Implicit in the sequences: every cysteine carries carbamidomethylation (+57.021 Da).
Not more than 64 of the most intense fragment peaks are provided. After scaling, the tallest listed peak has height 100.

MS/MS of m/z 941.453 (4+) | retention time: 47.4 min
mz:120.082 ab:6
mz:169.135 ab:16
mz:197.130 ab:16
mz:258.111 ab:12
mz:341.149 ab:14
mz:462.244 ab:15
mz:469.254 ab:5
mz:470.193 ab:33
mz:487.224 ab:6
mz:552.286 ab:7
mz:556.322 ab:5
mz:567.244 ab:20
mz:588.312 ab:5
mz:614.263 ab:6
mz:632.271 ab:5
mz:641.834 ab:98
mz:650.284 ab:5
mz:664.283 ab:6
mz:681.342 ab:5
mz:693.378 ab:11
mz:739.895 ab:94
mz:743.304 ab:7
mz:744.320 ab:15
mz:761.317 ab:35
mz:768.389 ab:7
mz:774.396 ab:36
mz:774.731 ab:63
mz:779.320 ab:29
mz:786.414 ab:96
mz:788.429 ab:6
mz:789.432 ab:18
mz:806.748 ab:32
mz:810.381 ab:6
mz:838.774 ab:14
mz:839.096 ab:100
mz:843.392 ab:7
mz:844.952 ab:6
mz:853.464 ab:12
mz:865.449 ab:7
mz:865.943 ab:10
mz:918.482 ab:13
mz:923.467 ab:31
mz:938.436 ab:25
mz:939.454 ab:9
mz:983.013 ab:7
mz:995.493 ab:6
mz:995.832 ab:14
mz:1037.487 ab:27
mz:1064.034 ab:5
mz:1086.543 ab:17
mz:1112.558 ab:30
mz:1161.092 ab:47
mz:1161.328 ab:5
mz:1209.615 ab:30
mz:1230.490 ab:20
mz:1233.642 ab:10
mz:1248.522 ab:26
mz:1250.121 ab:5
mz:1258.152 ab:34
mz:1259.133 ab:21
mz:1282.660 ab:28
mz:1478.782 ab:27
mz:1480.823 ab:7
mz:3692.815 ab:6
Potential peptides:
* ASFGEGTEPDQEPPPPYQEQ(deam)VPVPVYHPTPSQTR	45%
* ASFGEGTEPDQEPPPPYQ(deam)EQVPVPVYHPTPSQTR	45%
From protein: RING finger protein 11 (RNF11, Q9Y3C5)
Location: 24-57
Taxon: Homo sapiens
Measured neutral mass: 3761.783 Da
Assigned peaks (top candidate): [(120.08, "imm(F)"), (169.14, "internal-VP-CO"), (197.13, "internal-VP"), (258.11, "internal-QE"), (341.15, "internal-PDQ"), (462.24, "y8^2+"), (470.19, "internal-EPDQ"), (552.29, "internal-PPPPY"), (567.24, "internal-PDQEP"), (588.31, "y5"), (632.27, "b7-H2O"), (641.83, "y11^2+"), (650.28, "b7"), (693.38, "internal-PVPVYH"), (739.90, "y13^2+"), (744.32, "internal-PPYQEQ(deam)"), (761.32, "b8-H2O"), (774.40, "y20^3+"), (774.73, "y20^3+ isotope"), (779.32, "b8"), (786.41, "y7"), (789.43, "y14^2+"), (806.75, "y21^3+"), (839.10, "y22^3+"), (844.95, "y15-H2O^2+"), (918.48, "y16^2+"), (923.47, "y8"), (995.49, "y26^3+"), (995.83, "y26^3+ isotope"), (1064.03, "y18^2+"), (1086.54, "y9"), (1112.56, "y19^2+"), (1161.09, "y20^2+"), (1209.62, "y21^2+"), (1230.49, "b12-H2O"), (1248.52, "b12"), (1258.15, "y22^2+"), (1282.66, "y11"), (1478.78, "y13")]

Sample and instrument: Sample: Homo sapiens. The protease here was trypsin. The method of fragmentation was HCD.